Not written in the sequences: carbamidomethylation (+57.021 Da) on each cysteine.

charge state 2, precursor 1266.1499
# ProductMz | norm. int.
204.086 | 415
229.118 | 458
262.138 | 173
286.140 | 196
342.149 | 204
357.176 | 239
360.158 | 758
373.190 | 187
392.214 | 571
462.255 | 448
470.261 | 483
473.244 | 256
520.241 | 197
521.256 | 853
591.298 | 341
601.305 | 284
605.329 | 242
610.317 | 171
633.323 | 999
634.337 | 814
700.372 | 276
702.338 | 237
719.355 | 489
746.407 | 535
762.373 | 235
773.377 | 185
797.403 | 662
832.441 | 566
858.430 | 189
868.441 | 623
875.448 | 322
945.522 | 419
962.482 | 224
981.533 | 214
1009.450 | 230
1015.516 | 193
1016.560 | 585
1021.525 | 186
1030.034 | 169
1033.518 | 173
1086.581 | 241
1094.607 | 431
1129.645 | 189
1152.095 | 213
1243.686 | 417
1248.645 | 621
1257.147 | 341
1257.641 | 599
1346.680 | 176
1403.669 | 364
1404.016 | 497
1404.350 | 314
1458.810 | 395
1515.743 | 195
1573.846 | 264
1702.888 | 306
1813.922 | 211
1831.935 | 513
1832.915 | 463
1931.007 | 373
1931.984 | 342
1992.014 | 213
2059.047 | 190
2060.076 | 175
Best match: EVMIQVEEDSKNIALLQESLDK (0.99)
Formula: C108H183N27O40S; Theoretical neutral mass: 2530.2836 Da; Bonds covered: 17 of 21; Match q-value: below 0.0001; From protein: Paramyosin (100114679, A0A7M7H8N9); Measured neutral mass: 2530.285 Da; Residues the ladder does not order: E1-V2, S10-K11, S19-L20, D21-K22
Peak annotations: 262.138: y2 | 462.255: y4 | 591.298: y5 | 719.355: y6 | 832.441: y7 | 945.522: y8 | 1016.560: y9 | 1129.645: y10 | 1243.686: y11 | 1458.810: y13 | 1573.846: y14 | 1702.888: y15 | 1831.935: y16 | 1931.007: y17 | 2059.047: y18 | 1030.034: y18^2 | 1086.581: y19^2 | 1152.095: y20^2 | 229.118: b2 | 360.158: b3 | 473.244: b4 | 601.305: b5 | 700.372: b6 | 1515.743: b13 | 702.338: y6-NH3 | 1813.922: y16-H2O | 1021.525: y18-NH3^2 | 342.149: b3-H2O | 962.482: b17-NH3^2 | 1257.147: prec-H2O^2 | 1257.641: prec-NH3^2 | 357.176: QVE internal | 373.190: MIQ internal | 470.261: IQVE internal

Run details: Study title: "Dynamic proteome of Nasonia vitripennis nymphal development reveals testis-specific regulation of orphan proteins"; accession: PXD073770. Source organism: Nasonia vitripennis. The protease here was trypsin. The instrument in this experiment was Q Exactive HF.